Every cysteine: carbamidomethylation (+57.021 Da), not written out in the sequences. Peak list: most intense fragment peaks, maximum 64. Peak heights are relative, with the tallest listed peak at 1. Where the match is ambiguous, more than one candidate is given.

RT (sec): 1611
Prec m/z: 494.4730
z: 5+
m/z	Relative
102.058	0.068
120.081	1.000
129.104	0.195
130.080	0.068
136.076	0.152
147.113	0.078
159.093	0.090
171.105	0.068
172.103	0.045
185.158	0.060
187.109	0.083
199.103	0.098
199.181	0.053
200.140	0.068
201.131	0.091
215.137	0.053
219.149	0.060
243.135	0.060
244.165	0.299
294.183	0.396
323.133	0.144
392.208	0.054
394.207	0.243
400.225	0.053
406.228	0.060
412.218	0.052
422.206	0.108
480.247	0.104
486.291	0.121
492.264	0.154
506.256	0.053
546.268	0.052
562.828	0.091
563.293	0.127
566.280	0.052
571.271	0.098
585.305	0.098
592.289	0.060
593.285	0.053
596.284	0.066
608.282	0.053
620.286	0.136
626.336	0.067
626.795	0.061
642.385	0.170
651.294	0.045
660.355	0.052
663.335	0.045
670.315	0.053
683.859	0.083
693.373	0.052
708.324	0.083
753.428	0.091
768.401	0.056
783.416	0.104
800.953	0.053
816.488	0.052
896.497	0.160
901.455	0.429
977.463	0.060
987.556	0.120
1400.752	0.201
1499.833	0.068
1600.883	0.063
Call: LQARPHLHYQVGVTPEGVEIPK 0.90
PTMs: none
Elemental formula: C112H178N32O31
Calculated monoisotopic mass: 2467.3336 Da
Mass error: -2.0 ppm
Share of listed intensity explained: 22%
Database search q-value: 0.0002
Interpreted peaks: 129.10 (y1-H2O); 136.08 (immonium Y); 147.11 (y1); 244.17 (y2); 400.23 (b7-NH3²⁺); 486.29 (y4); 642.39 (y6); 753.43 (y7-H2O); 800.95 (b14²⁺); 816.49 (b7); 1400.75 (b12); 1499.83 (b13); 1600.88 (b14)

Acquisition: The biological material was derived from Cucumis melo var. momordica. Digestion protease: trypsin. Instrument for these spectra: TripleTOF 5600.